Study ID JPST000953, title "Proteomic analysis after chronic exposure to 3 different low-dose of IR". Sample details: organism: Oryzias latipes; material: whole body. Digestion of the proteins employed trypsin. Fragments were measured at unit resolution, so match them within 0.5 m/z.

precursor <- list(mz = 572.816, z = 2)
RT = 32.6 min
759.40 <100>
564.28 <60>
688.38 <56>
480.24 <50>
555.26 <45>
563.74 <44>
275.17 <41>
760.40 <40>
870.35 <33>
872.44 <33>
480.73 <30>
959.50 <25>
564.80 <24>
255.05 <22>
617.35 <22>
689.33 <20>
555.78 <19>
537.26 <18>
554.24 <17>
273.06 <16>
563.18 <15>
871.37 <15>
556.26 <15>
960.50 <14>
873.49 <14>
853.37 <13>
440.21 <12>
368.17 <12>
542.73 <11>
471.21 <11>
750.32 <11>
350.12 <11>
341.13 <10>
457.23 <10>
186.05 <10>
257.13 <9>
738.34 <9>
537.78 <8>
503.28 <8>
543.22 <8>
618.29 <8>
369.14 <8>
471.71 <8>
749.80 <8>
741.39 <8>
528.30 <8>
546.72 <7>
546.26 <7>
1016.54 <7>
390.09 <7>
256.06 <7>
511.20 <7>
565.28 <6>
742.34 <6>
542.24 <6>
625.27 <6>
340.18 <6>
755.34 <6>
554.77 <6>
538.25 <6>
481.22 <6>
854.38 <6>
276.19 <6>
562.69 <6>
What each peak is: 275.17 = y2 +KK; 390.09 = y3 +D; 503.28 = y4 +L; 617.35 = y5 +N; 688.38 = y6 +A; 759.40 = y7 +A; 872.44 = y8 +L; 959.50 = y9 +S; 480.24 = y9 2+; 537.26 = y10 2+ +N; 186.05 = b2 +AN; 273.06 = b3 +S; 457.23 = b5 +LA; 528.30 = b6 +A; 755.34 = b8 +NL; 870.35 = b9 +D; 257.13 = y2-H2O; 741.39 = y7-H2O; 255.05 = b3-H2O; 368.17 = b4-H2O; 440.21 = b5-NH3; 511.20 = b6-NH3; 625.27 = b7-NH3; 738.34 = b8-NH3; 853.37 = b9-NH3; 563.74 = prec-H2O 2+; 618.29 = y5 iso1; 689.33 = y6 iso1; 760.40 = y7 iso1; 871.37 = b9 iso1; 873.49 = y8 iso1; 960.50 = y9 iso1
Peptide call: ANSLAANLDKK
Probability: 0.99
Mods: none
Formula: C48H85N15O17
Cleavages seen: 9 of 10
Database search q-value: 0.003
Precursor neutral mass: 1143.617 Da
Order not fixed by the main ion series: none